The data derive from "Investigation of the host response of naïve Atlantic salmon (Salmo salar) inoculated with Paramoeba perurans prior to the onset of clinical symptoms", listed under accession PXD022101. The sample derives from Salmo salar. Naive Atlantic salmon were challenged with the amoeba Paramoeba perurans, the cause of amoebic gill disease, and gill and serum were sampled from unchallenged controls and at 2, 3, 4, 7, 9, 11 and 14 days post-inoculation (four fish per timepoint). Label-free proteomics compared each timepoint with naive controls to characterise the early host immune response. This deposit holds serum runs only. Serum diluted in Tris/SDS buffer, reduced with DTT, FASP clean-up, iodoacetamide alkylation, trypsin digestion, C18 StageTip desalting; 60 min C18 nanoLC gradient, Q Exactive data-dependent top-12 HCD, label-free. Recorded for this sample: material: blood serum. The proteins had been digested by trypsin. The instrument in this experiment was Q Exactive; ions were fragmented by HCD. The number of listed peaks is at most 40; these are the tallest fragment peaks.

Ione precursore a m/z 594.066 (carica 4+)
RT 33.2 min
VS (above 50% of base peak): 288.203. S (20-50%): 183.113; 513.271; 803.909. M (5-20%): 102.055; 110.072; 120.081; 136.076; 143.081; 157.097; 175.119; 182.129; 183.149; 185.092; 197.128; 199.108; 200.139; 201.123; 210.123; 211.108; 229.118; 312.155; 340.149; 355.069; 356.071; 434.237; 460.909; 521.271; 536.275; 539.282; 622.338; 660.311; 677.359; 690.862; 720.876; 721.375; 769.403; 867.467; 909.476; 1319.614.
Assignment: QVEVTPLPEHLTNC(cam)VRPDIR
Reliability: 90%
Runners-up: n/a
Modifications: carbamidomethylation on C14; Formula: C102H169N31O32S; Theoretical neutral mass: 2372.2271 Da; Share of listed intensity explained: 62%; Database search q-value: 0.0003; Residues the ladder does not order: Q1-L7, P8-E9, H10-L11, T12-D18
Matched peaks: 102.055 is imm. E; 110.072 is imm. H; 175.119 is y1; 183.113 is internal-VT-H2O; 199.108 is internal-TP; 200.139 is a2; 201.123 is internal-VT; 210.123 is b2-H2O; 211.108 is b2-NH3; 229.118 is internal-VE; 288.203 is y2; 340.149 is b3-NH3; 460.909 is y11(3+); 536.275 is y13(3+); 539.282 is b5-H2O; 622.338 is b11(2+); 690.862 is y11(2+); 720.876 is b13-H2O(2+); 721.375 is b13-NH3(2+); 803.909 is y13(2+)